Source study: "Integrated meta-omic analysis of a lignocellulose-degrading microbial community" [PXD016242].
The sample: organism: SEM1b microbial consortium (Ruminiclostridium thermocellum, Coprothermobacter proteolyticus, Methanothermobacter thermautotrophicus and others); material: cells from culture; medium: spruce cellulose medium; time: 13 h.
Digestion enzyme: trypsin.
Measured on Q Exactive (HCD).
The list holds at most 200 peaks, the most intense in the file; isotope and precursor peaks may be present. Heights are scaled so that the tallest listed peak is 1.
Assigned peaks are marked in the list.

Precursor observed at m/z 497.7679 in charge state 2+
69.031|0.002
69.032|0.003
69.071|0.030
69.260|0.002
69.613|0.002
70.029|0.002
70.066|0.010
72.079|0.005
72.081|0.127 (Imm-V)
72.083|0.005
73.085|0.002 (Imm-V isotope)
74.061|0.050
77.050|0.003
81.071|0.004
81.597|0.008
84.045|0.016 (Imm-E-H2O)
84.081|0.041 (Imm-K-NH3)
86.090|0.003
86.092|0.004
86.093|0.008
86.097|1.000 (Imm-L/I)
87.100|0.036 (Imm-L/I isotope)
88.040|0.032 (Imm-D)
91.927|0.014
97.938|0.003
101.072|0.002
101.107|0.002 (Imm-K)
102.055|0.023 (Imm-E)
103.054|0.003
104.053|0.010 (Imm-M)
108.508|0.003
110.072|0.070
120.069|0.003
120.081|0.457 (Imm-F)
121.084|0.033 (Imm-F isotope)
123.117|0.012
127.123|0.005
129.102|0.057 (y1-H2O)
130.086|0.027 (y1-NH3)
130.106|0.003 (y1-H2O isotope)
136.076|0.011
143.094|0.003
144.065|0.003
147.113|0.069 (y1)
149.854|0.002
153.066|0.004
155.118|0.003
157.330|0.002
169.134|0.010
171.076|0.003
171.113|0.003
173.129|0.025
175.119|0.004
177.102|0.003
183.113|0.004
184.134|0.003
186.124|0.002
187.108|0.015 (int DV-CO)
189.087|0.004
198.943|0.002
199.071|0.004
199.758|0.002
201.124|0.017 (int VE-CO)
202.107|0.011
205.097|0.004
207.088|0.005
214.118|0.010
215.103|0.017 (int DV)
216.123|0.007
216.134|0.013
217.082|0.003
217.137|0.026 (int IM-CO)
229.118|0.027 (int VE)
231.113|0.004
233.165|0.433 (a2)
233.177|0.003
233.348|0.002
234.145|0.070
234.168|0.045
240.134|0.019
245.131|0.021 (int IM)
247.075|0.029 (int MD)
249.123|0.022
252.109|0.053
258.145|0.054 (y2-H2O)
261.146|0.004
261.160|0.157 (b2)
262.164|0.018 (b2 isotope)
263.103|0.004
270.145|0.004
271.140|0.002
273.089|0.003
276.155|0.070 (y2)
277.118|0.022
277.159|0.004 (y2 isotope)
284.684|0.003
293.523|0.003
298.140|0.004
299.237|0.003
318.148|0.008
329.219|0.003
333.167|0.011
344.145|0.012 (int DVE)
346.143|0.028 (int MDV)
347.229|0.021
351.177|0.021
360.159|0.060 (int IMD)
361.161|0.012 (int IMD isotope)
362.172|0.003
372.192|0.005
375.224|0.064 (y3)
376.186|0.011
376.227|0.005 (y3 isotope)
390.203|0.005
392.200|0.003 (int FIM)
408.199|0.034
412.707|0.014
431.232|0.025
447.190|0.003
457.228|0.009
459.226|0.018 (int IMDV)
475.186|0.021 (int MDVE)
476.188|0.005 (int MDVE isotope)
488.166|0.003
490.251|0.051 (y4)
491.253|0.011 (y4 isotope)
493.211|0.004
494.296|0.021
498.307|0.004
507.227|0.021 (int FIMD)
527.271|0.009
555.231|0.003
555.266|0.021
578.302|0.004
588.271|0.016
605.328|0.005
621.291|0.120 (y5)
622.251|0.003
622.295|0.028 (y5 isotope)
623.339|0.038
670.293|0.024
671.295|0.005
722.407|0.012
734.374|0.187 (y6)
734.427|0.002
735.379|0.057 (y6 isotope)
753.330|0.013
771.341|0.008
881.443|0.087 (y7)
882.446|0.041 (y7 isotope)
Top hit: IFIMDVEK
Assignment confidence: 99%
Monoisotopic mass: 993.5205 Da; Error: +0.7 ppm; Cleavages seen: 7 of 7; Protein's organism: Acetivibrio thermocellus
Further peaks fit a co-eluting peptide: HNVGFDTVEFLSK [z=3] - 234.145 is y2, 252.109 is b2, 347.229 is y3, 351.177 is b3, 408.199 is b4, 494.296 is y4, 555.266 is b5, 623.339 is y5, 670.293 is b6, 722.407 is y6, 771.341 is b7